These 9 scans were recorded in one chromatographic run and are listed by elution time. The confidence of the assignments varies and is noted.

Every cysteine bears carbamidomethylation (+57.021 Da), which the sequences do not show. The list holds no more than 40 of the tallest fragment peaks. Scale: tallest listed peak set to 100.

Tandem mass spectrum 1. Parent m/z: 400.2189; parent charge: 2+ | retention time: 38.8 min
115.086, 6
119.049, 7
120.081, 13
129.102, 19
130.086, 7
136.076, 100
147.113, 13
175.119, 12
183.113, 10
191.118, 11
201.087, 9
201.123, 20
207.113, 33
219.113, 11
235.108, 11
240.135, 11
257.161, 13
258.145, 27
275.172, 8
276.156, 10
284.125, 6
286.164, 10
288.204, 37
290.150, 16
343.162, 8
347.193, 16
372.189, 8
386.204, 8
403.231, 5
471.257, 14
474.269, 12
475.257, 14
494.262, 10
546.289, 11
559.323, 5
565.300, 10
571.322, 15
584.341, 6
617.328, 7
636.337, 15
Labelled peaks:
* 175.12 = y1 +R
* 288.20 = y2 +L
* 403.23 = y3 +D
* 474.27 = y4 +A
* 571.32 = y5 +P
* 286.16 = y5²⁺
* 386.20 = y3-NH3
* 201.12 = a2
* 284.13 = internal-PAD
Suggested sequence: EVPADLR
Est. probability: 0.90
Could also be: none
Matched intensity: 22%

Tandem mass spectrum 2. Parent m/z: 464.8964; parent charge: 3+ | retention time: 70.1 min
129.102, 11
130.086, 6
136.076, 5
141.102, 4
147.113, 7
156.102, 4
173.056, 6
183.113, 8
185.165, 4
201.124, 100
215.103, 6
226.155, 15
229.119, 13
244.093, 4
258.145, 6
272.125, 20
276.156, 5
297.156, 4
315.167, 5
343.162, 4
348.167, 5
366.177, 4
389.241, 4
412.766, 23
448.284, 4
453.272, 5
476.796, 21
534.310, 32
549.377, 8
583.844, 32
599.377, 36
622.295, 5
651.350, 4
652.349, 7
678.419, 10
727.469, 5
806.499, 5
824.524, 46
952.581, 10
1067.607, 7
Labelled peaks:
* 622.30 = y5
* 348.17 = y2-NH3
Suggested sequence: IAEAASDIDAAW[Trp->Kynurenin]R
Est. probability: 0.40
Could also be: none

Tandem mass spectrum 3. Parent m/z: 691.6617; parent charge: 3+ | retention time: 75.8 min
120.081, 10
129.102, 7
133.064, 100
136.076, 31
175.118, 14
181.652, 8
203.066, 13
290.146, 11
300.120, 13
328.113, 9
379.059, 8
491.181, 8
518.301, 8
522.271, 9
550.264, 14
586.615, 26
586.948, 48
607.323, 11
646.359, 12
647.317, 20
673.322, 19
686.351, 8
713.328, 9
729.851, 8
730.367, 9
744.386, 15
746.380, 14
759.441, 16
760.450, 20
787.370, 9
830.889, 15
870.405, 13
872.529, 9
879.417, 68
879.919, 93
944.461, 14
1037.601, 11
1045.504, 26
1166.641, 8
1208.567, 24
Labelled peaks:
* 175.12 = y1 +R
* 647.32 = y6
* 746.38 = y7 +V
* 120.08 = F immonium
* 136.08 = Y immonium
Suggested sequence: VLGPAGM[Oxidation]TDTGFYVSADAQR with an M+1 precursor
Est. probability: 0.60
Could also be: none

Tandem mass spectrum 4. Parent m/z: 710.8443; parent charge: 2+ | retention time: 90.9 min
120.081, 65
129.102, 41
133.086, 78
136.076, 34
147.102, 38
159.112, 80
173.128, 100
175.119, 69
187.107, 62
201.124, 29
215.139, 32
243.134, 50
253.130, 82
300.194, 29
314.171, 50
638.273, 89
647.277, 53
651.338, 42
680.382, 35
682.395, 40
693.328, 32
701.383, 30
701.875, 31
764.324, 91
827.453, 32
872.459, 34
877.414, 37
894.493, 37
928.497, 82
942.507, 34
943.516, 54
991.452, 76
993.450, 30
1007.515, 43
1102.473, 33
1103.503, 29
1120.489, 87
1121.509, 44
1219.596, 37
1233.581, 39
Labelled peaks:
* 175.12 = y1 +R
* 764.32 = y6
* 877.41 = y7 +I
* 991.45 = y8 +N
* 1120.49 = y9 +E
* 1233.58 = y10 +I
* 187.11 = b2 +SV
* 300.19 = b3 +I
* 1102.47 = y9-H2O
* 159.11 = a2
Suggested sequence: SVIENIDDDIMR with an M+1 precursor
Est. probability: 0.99
Could also be: none
Matched intensity: 30%
Organism: Mycobacterium tuberculosis

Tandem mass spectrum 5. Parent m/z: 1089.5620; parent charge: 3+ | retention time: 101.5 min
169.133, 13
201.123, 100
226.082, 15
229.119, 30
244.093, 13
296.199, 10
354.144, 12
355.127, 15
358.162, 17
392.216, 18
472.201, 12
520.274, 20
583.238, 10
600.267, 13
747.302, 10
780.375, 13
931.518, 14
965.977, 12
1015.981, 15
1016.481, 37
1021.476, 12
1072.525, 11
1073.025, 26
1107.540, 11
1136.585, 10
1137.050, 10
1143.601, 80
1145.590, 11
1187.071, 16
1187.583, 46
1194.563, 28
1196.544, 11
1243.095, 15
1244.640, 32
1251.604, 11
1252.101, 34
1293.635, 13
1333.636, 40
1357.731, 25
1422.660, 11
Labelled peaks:
* 931.52 = y9
* 1143.60 = y11 +PD
* 1244.64 = y12 +T
* 1357.73 = y13 +L
* 1145.59 = b12-H2O
Suggested sequence: LLTHSPDTAGGLM[Oxidation]TSDPVVLTPDTSIAEALAR with an M+1 precursor
Est. probability: 0.60
Could also be: none

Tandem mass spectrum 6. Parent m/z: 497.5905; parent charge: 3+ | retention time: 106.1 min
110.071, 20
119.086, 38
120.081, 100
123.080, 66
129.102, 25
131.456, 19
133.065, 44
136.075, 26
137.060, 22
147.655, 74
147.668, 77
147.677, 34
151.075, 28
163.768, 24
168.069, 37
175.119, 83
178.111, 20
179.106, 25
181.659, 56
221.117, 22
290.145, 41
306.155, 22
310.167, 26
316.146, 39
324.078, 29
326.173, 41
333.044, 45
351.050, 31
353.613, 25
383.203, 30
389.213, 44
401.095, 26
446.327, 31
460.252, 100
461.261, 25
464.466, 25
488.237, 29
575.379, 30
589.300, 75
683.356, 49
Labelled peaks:
* 175.12 = y1 +R
* 290.15 = y2 +D
* 389.21 = y3 +V
* 460.25 = y4 +A
* 589.30 = y5 +E
* 683.36 = b6
* 120.08 = F immonium
Suggested sequence: IPTLEEFAEAVDR with an M+1 precursor
Est. probability: 0.99
Could also be: none
Matched intensity: 31%
Organism: Mycobacterium tuberculosis

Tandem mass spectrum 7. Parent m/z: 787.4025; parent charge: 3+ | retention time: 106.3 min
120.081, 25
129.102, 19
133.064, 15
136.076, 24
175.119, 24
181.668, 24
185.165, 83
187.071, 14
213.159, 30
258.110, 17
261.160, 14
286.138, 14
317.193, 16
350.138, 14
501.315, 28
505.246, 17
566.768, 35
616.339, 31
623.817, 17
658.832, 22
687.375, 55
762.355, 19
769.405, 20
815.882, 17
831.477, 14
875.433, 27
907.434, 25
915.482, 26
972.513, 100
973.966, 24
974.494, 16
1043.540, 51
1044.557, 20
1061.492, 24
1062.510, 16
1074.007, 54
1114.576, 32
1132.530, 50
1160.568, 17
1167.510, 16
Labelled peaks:
* 175.12 = y1 +R
* 317.19 = y3 +AA
* 501.32 = y5 +LA
* 616.34 = y6 +D
* 687.38 = y7 +A
* 915.48 = y9 +EV
* 972.51 = y10 +G
* 1043.54 = y11 +A
* 1114.58 = y12 +A
* 505.25 = b5
* 762.36 = b7 +QE
* 875.43 = b8 +L
* 1061.49 = b10 +AD
* 1132.53 = b11 +A
* 769.41 = y8-NH3
* 187.07 = internal-AD
* 258.11 = internal-QE
* 286.14 = internal-GEV
* 136.08 = Y immonium
Suggested sequence: YAAAQQELADALAAGEVADLAAAR with an M+1 precursor
Est. probability: 0.99
Could also be: none
Matched intensity: 53%
Organism: Mycobacterium tuberculosis

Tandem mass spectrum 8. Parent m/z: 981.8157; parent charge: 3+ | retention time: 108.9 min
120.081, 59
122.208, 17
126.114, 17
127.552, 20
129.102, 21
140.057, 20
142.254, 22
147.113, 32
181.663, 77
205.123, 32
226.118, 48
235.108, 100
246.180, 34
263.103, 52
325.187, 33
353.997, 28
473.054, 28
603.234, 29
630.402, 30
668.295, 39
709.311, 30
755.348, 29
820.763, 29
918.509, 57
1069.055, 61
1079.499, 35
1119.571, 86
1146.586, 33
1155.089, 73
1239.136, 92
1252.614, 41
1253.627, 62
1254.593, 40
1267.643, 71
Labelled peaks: no assignments
Suggested sequence: unassigned

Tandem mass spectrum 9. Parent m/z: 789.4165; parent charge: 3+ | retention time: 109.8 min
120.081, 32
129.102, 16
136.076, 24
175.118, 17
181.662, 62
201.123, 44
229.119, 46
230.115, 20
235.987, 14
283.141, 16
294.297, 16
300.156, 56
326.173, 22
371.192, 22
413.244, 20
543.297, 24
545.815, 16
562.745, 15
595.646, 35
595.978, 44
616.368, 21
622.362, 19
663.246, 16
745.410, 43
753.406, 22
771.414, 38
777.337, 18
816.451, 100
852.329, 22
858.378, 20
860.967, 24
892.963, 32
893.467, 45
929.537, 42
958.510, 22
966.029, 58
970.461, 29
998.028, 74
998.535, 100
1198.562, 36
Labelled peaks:
* 175.12 = y1 +R
* 543.30 = y9²⁺
* 892.96 = y16²⁺
* 998.03 = y18²⁺ +PL
* 229.12 = b2 +DL
* 300.16 = b3 +A
* 371.19 = b4 +A
* 966.03 = y18-CH4SO²⁺
* 958.51 = b19-H2O²⁺
* 201.12 = a2
* 893.47 = y16²⁺ M+1
* 998.54 = y18²⁺ M+1
Suggested sequence: DLAAPLPM[Oxidation]AVIGDMLGVRPEQR with an M+1 precursor
Est. probability: 0.85
Could also be: none
Matched intensity: 40%
Organism: Mycobacterium tuberculosis

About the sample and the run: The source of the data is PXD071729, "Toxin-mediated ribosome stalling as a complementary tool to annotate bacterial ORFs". Sample species: Mycobacterium tuberculosis H37Rv. The proteins were cleaved with trypsin. Tandem mass spectra were obtained on Orbitrap Eclipse.